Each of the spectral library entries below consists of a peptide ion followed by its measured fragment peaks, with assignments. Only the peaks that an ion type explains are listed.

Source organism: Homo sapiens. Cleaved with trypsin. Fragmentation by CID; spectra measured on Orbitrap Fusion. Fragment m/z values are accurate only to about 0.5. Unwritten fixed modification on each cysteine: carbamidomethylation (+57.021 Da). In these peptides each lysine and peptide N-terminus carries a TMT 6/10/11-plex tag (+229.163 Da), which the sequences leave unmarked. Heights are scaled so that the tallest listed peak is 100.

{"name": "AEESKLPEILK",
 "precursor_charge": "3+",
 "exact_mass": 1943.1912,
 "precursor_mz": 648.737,
 "msms": [[376.28,17,"y1"],[489.36,15,"y2"],[502.53,45,"b5++"],[559.18,100,"b3 or b6++"],[602.49,17,"y3"],[672.27,38,"b8++"],[693.96,12,"y8++"],[728.61,33,"b9++"],[785.04,15,"b10++"],[822.72,15,"y10++"],[828.42,41,"y5"],[829.45,16,"y5 isotope"]]}
P(correct): 0.99

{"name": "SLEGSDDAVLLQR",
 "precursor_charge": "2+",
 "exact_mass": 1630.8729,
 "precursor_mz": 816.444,
 "msms": [[317.24,10,"b1"],[402.33,5,"a2"],[430.29,11,"b2"],[529.38,7,"y4"],[531.36,6,"a3"],[559.33,31,"b3"],[616.49,7,"b4"],[699.70,100,"y6"],[703.47,9,"b5"],[800.24,9,"b6-H2O"],[807.53,31,"p-H2O++"],[915.19,5,"b7-H2O"],[929.34,6,"y8"],[933.50,80,"b7"],[1004.57,25,"b8"],[1016.53,6,"y9"],[1073.39,49,"y10"],[1103.28,26,"b9"],[1104.41,6,"b9 isotope"],[1202.37,14,"y11"],[1216.38,17,"b10"],[1315.47,11,"y12"],[1329.52,8,"b11"],[1457.68,9,"b12"]]}
P(correct): 0.99